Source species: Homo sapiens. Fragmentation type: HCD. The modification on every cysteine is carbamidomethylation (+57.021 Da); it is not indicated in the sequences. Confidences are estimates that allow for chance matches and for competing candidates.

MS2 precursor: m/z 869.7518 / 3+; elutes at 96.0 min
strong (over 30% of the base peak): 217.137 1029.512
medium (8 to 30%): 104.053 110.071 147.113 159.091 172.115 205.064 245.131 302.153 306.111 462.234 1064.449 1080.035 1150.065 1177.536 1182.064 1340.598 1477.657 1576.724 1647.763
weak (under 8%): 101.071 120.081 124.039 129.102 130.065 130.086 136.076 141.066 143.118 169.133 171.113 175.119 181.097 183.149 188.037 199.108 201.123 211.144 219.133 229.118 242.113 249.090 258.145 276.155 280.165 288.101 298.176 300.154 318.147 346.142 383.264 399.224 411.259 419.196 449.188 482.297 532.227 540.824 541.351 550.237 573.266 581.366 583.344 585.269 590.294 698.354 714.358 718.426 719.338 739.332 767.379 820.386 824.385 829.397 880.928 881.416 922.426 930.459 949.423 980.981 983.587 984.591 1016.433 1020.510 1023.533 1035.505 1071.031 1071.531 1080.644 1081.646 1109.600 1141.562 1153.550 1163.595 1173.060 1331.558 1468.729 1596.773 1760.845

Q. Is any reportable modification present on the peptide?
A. Yes, it bears oxidation on M4.

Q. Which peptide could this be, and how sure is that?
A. MIGM[Oxidation]TPTVIAVHYLDETEQWEK (confidence 0.99)

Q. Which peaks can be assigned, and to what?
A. 101.07 [immonium Q]; 104.05 [immonium M]; 110.07 [immonium H]; 129.10 [y1-H2O]; 130.09 [y1-NH3]; 136.08 [immonium Y]; 143.12 [int(IG-CO)]; 147.11 [y1]; 159.09 [immonium W]; 171.11 [int(IG)]; 181.10 [int(TP-H2O)]; 199.11 [int(TP)]; 201.12 [int(TV)]; 205.06 [int(GM[Oxidation])]; 217.14 [a2]; 229.12 [int(LD)]; 245.13 [b2]; 249.09 [int(M[Oxidation]T)]; 258.15 [y2-H2O]; 276.16 [y2]; 280.17 [int(PTV-H2O)]; 288.10 [int(GM[Oxidation]T-H2O)]; 298.18 [int(PTV)]; 300.15 [int(TPT)]; 302.15 [b3]; 306.11 [int(GM[Oxidation]T)]; 318.15 [int(IGM[Oxidation])]; 346.14 [int(M[Oxidation]TP)]; 383.26 [int(VIAV)]; 399.22 [int(TPTV)]; 411.26 [int(PTVI)]; 419.20 [int(IGM[Oxidation]T)]; 449.19 [b4]; 462.23 [y3]; 482.30 [int(PTVIA)]; 532.23 [b5-H2O]; 550.24 [b5]; 573.27 [y4-NH3]; 581.37 [int(PTVIAV)]; 590.29 [y4]; 719.34 [y5]; 739.33 [y11++]; 820.39 [y6]; 824.39 [y13++]; 829.40 [b8-H2O]; 880.93 [y14++]; 930.46 [y15++]; 949.42 [y7]; 980.98 [y16++]; 1020.51 [y17-H2O++]; 1029.51 [y17++]; 1064.45 [y8]; 1071.03 [y18-H2O++]; 1071.53 [y18-NH3++]; 1080.04 [y18++]; 1150.07 [y20-CH4SO++]; 1153.55 [y19++]; 1173.06 [y20-H2O++]; 1177.54 [y9]; 1182.06 [y20++]; 1340.60 [y10]; 1477.66 [y11]; 1576.72 [y12]; 1647.76 [y13]; 1760.85 [y14]

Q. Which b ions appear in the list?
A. b2, b3, b4 and b5.

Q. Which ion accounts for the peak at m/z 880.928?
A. The signal at m/z 880.928 is annotated y14++: the last 14 residues (IAVHYLDETEQWEK), charge 2+.